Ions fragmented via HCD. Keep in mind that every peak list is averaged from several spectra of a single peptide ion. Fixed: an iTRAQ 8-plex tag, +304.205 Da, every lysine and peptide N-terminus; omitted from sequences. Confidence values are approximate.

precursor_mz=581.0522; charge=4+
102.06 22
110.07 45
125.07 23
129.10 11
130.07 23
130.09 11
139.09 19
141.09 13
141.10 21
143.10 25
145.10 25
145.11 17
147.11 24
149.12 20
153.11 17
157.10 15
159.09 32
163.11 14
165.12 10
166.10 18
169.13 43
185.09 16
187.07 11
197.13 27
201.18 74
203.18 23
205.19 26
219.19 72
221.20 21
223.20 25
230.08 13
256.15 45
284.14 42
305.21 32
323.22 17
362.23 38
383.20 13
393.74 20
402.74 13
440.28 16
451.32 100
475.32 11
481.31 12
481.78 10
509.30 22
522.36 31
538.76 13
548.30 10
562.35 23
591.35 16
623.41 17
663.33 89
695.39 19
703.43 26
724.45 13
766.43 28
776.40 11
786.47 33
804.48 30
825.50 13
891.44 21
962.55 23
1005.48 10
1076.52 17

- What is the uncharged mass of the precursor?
  First m/z − 1.00728, then × 4: 2320.180 Da.

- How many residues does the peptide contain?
  Length: 16 residues.

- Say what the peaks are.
  102.06 is immonium E, 159.09 is immonium W, 305.21 is intact tag, 362.23 is b1, 383.20 is internal-PVAD, 451.32 is y1, 481.78 is y6^2+, 548.30 is b3, 562.35 is y2-H2O, 663.33 is b4, 695.39 is y3, 766.43 is y4, 776.40 is b5, 891.44 is b6, 962.55 is y6, 1005.48 is b7, 1076.52 is b8

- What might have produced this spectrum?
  {"GEGDIDNAPWPVADEK": 0.99}

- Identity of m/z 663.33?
  You are looking at b4 at m/z 663.33, which corresponds to the first 4 residues (GEGD), charge 1+.

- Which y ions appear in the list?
  y1, y3, y4 and y6.